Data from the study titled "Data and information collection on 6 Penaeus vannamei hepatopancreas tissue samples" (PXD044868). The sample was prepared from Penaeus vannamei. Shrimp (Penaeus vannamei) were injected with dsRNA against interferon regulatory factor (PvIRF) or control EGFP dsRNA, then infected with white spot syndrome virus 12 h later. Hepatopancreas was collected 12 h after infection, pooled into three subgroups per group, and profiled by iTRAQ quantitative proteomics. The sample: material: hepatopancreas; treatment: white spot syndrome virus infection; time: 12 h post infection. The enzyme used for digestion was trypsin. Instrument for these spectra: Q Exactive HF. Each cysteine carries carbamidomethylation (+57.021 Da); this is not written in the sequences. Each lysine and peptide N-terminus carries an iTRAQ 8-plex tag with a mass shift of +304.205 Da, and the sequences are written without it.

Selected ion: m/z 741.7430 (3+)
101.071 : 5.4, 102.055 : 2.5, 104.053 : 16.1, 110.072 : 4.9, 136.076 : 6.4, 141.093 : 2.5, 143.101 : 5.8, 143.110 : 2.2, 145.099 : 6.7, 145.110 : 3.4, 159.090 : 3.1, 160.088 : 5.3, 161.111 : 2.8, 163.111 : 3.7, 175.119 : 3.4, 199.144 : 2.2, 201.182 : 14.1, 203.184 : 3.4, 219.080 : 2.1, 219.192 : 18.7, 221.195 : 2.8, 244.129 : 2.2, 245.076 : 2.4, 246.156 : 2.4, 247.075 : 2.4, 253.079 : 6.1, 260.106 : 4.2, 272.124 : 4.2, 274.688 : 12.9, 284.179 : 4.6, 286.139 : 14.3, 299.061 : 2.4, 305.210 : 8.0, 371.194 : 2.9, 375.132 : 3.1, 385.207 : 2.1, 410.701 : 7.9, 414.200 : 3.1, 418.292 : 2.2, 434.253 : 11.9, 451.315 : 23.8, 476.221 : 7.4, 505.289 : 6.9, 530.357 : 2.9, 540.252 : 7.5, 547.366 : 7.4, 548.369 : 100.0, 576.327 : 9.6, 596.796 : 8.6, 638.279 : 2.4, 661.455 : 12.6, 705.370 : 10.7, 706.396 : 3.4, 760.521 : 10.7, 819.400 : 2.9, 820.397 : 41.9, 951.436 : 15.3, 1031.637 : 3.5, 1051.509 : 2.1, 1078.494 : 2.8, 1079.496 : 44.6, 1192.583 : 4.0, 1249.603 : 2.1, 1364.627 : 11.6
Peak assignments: 451.32 y1; 548.37 y2; 274.69 y2^2; 661.46 y3; 760.52 y4; 1031.64 y7; 434.25 b1; 505.29 b2; 576.33 b3; 705.37 b4; 820.40 b5; 951.44 b6; 1079.50 b7; 1192.58 b8; 1249.60 b9; 1364.63 b10; 530.36 y2-18; 199.14 int(VV); 219.08 int(DM-28); 245.08 int(ED); 247.08 int(DM); 260.11 int(MQ); 272.12 int(AAE); 286.14 int(IGD); 371.19 int(GDVV); 375.13 int(DMQ); 385.21 int(IGDV); 414.20 int(QIGD); 101.07 Imm-Q; 102.06 Imm-E; 104.05 Imm-M; 305.21 intact tag
Proposed peptides: {"EAAEDMQIGDVVIPK": 0.99}
Formula: C83[13C]14H163N23[15N]2O31S | Calculated mass: 2222.2078 Da | Mass error: -0.3 ppm | Cleavages seen: 14 of 14 | Measured neutral mass: 2222.207 Da | Order not fixed by the main ion series: none